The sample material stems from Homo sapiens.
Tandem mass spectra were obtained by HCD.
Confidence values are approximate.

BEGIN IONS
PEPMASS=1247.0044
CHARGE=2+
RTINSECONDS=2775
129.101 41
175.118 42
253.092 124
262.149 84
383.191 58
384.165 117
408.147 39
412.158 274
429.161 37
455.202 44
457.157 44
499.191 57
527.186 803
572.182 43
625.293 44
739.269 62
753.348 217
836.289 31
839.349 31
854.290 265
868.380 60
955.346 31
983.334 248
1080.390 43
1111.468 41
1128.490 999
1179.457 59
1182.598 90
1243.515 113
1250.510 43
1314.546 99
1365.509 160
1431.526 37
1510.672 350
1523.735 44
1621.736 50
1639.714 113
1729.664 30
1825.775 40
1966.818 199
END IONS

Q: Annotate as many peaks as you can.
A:
ion	m/z
y1 +R	175.12
y2 +S	262.15
y5 +SFE	625.29
y6 +Q	753.35
y7 +D	868.38
y9 +PY	1128.49
y10 +D	1243.52
y11 +A	1314.55
y13 +PV	1510.67
y14 +E	1639.71
y17 +PDD	1966.82
b3 +[Gln->pyro-Glu]-QYH	412.16
b4 +D	527.19
b6 +PD	739.27
b7 +D	854.29
b8 +E	983.33
b9 +P	1080.39
b10 +V	1179.46
b12 +AD	1365.51
y9-NH3	1111.47
b7-H2O	836.29
a3	384.17
a4	499.19
int(HD)	253.09
int(PVAD)	383.19
int(PDDE)	457.16

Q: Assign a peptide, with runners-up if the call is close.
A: [Gln->pyro-Glu]-QYHDPDDEPVADPYDQSFESR, confident, 99%

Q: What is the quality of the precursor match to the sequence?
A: Theoretical m/z = 1247.0093, thus error = -3.9 ppm.